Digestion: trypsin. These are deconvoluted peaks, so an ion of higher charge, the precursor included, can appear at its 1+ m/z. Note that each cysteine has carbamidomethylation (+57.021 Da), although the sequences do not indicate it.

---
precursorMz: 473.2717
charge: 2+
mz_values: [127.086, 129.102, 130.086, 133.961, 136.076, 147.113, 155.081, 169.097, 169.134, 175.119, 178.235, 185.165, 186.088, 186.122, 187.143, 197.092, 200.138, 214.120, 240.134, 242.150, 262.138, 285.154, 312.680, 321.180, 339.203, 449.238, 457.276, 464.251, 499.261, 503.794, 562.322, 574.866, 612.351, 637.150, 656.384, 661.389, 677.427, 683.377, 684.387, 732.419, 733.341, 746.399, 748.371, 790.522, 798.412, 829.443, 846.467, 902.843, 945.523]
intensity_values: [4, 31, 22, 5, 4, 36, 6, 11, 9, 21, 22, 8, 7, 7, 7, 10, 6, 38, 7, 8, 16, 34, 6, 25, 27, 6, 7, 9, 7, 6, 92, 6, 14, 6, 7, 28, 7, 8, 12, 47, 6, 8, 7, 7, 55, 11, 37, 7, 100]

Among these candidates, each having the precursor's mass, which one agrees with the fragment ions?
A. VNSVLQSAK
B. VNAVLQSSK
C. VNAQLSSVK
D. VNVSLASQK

Answer: B
Matches among the b and y ions: 4 for A, 9 for B, 6 for C and 4 for D.

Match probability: 0.99
Assigned peaks: y1 at 147.113; y3 at 321.180; y4 at 449.238; y5 at 562.322; y6 at 661.389; y7 at 732.419; y8 at 846.467; b2 at 214.120; b3 at 285.154; y1-H2O at 129.102; y1-NH3 at 130.086; y8-NH3 at 829.443; b2-NH3 at 197.092; a2 at 186.122; NA internal at 186.088; LQ internal at 242.150